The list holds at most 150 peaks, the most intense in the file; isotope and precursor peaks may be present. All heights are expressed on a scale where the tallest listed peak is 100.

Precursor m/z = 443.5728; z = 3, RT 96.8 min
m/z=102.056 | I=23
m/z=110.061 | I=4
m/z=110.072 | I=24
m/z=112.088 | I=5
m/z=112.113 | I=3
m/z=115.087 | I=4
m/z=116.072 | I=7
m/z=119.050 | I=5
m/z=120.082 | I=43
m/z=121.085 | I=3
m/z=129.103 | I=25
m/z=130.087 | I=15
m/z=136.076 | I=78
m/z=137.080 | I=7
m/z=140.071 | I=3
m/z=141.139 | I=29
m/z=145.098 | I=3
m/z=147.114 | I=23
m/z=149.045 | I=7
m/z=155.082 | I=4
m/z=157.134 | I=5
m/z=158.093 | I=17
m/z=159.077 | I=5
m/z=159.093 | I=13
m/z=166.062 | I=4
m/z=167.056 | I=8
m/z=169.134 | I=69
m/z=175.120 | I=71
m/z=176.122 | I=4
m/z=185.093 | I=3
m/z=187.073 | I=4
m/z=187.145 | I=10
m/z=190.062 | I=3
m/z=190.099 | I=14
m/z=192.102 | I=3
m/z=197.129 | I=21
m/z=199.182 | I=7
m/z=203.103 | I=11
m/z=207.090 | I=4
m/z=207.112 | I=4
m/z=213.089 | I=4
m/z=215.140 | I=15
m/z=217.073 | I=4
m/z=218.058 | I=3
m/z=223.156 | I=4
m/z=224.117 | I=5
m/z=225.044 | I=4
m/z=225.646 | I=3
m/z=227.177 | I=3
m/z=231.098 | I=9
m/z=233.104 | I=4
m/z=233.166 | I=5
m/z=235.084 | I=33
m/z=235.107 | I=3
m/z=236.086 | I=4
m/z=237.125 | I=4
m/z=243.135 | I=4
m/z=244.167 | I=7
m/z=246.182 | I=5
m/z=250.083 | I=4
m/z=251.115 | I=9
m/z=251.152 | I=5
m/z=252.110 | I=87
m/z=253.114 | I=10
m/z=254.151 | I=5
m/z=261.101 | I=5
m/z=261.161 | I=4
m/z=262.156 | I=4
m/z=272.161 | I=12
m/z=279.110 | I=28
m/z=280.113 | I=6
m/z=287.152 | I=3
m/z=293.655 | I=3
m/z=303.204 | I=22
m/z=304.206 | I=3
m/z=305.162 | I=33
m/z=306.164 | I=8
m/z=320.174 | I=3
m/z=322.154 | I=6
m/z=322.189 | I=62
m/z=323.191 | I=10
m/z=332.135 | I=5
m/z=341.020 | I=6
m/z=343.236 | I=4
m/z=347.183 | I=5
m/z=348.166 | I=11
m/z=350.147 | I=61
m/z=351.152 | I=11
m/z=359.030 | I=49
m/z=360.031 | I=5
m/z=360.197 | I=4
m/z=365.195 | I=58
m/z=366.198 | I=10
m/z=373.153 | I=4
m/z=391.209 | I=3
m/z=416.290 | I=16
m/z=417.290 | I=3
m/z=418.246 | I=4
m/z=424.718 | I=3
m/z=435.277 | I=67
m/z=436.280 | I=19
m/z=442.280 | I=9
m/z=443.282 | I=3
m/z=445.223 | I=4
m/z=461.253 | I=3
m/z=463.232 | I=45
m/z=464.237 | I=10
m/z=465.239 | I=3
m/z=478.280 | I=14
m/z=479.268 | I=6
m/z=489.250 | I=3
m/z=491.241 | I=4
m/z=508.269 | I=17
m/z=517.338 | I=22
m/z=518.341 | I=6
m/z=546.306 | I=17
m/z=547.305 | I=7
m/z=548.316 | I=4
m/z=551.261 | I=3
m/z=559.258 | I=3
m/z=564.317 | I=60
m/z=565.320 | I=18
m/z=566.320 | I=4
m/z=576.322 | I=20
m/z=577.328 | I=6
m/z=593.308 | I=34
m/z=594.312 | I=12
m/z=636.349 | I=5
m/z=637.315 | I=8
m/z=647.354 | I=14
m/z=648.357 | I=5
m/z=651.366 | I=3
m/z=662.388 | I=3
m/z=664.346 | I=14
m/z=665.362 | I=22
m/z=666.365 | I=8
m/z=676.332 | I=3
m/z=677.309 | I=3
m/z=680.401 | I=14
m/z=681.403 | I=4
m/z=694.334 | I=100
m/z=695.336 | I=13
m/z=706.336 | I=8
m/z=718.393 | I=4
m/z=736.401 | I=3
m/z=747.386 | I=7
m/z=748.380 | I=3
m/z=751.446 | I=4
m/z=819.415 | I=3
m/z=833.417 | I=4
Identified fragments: b2 252.110, y1 175.120, y3 435.277, y2 322.189, y4 564.317, b3 365.195, imm. F 120.082, b5 593.308, y2-NH3 305.162, b2-NH3 235.084, imm. H 110.072, imm. E 102.056, y5 665.362, y3 iso1 436.280, y4 iso1 565.320, y1-NH3 158.093, y4-H2O 546.306, EI-CO internal 215.140, b6 664.346, b4 478.280, y5-H2O 647.354, b5 iso1 594.312, b3-NH3 348.166, TE-CO internal 203.103, y2 iso1 323.191, b2 iso1 253.114, b3 iso1 366.198, TE internal 231.098, y2-NH3 iso1 306.164, y5 iso1 666.365, y4-H2O iso1 547.305, b7-H2O 747.386, LL-CO internal 199.182, IF-CO internal 233.166, imm. R-NH3 112.088, b3-H2O 347.183, DA-CO internal 159.077, a6 636.349, HL internal 251.152, a2 224.117, y5-H2O iso1 648.357, b2-NH3 iso1 236.086, DA internal 187.073, y7-H2O 833.417, y6-H2O 718.393, y1 iso1 176.122, IF internal 261.161, EI internal 243.135, y4 iso2 566.320, y3-NH3 418.246, HL-CO internal 223.156, TE-H2O internal 213.089, LL internal 227.177, imm. F iso1 121.085, y6 736.401, b4-NH3 461.253
Likeliest peptide: NHLLDATEIFR (very strong, 99%)
Elemental formula: C59H93N17O18
Monoisotopic mass: 1327.6884 Da
Intensity explained: 48%
Bonds covered: 9 of 10
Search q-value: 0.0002
Protein: Cornichon family protein (CAALFM_C307130WA, A0A1D8PKP3)
Position in protein: 91-101
Species: Candida albicans
Measured neutral mass: 1327.697 Da
Order taken from the database: N1-H2

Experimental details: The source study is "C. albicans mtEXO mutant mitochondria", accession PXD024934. Sample origin: Candida albicans. Conditions of this sample: material: isolated mitochondria; extract: FASP trypsin digest. The proteins underwent trypsin digestion. Instrument used: LTQ Orbitrap Elite. Fragmentation used: HCD.